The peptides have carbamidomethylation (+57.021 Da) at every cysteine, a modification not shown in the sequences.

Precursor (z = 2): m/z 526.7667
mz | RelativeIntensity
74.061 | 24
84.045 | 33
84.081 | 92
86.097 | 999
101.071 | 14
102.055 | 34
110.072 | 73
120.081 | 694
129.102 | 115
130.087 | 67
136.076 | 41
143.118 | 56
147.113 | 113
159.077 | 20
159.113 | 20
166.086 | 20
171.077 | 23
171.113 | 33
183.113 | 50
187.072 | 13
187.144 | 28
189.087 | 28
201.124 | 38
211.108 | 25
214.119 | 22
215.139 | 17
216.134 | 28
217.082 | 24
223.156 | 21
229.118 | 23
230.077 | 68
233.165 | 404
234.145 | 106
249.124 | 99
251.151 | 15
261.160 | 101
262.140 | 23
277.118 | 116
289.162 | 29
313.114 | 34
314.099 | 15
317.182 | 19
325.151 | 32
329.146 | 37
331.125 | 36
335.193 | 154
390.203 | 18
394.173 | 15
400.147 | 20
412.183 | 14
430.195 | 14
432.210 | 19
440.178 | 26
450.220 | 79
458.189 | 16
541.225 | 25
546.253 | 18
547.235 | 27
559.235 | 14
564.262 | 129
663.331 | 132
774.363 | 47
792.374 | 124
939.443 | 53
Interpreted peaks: 147.113 (y1+ +K), 234.145 (y2+ +S), 335.193 (y3+ +T), 450.220 (y4+ +D), 564.262 (y5+ +N), 663.331 (y6+ +V), 792.374 (y7+ +E), 939.443 (y8+ +F), 261.160 (b2+ +IF), 390.203 (b3+ +E), 129.102 (y1-H2O+), 130.087 (y1-NH3+), 216.134 (y2-H2O+), 317.182 (y3-H2O+), 432.210 (y4-H2O+), 546.253 (y5-H2O+), 547.235 (y5-NH3+), 774.363 (y7-H2O+), 233.165 (a2+), 171.077 (int. TS-H2O), 189.087 (int. TS), 201.124 (int. EV-CO), 211.108 (int. EV-H2O), 214.119 (int. VN), 217.082 (int. DT), 229.118 (int. EV), 230.077 (int. ND), 249.124 (int. FE-CO), 277.118 (int. FE), 313.114 (int. NDT-H2O), 329.146 (int. VND), 331.125 (int. NDT), 430.195 (int. VNDT), 458.189 (int. EVND), 74.061 (immonium T), 84.045 (immonium E-H2O), 84.081 (immonium K-NH3), 86.097 (immonium L/I), 102.055 (immonium E), 120.081 (immonium F)
Sequence: IFEVNDTSK (very high)
Modified residues: none | Elemental formula: C46H73N11O17 | Matched intensity: 87% | Protein match: Clumping factor B (clfB, Q99R07) | Location: 433-441 | Organism: Staphylococcus aureus | Neutral mass: 1051.519 Da

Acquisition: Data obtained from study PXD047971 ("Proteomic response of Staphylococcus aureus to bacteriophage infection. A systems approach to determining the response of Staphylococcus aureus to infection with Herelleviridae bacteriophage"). Sample species: Staphylococcus aureus. The study asks how a phage-resistant clinical Staphylococcus aureus strain of sequence type 239 responds to infection with a Herelleviridae phage. Exponential cultures were either infected with phage vB_SauM-515A1 at MOI 10 or left uninfected for 30 min, in three biological replicates, and analysed by proteomics alongside transcriptomics. Digest: trypsin. The instrument was Q Exactive HF.